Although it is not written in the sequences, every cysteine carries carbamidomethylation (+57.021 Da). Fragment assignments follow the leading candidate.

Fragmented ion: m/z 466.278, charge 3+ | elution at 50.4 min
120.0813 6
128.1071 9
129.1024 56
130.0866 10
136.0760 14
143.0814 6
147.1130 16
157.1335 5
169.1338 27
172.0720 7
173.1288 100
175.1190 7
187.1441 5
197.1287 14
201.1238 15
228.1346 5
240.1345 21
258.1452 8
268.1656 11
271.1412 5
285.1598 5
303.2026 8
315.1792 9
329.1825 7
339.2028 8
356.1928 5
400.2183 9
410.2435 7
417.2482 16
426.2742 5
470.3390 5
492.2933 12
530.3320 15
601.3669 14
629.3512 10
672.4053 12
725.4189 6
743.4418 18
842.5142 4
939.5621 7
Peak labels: a2 at 173.1288, y1-H2O at 129.1024, int(PV-CO) at 169.1338, int(EK-H2O) at 240.1345, y8 at 743.4418, y4 at 417.2482, y1 at 147.1130, y5 at 530.3320, b2 at 201.1238, y6 at 601.3669, int(PV) at 197.1287, y7 at 672.4053, int(PVA) at 268.1656, y1-NH3 at 130.0866, y4-NH3 at 400.2183, int(PVAA) at 339.2028, y3 at 303.2026, int(EK) at 258.1452, int(NG) at 172.0720, int(PVAAA) at 410.2435, y10 at 939.5621, int(AA) at 143.0814, b7 at 725.4189, int(LN) at 228.1346, int(ALNG) at 356.1928, int(NGV) at 271.1412, y9 at 842.5142
Possible identities:
* SIEKPVAAALNGVK | very strong, 99%
Modified residues: none
Formula: C62H109N17O19
Calculated monoisotopic mass: 1395.8086 Da
Bond coverage: 10 of 13
Protein: Oligoendopeptidase F, putative (TDE_2001, Q73L64)
Organism: Treponema denticola

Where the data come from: organism=Treponema denticola ATCC 35405. Sample conditions: strain: ATCC 35405. Protein digestion was performed with trypsin. Spectra were acquired by HCD fragmentation; the instrument was Q Exactive.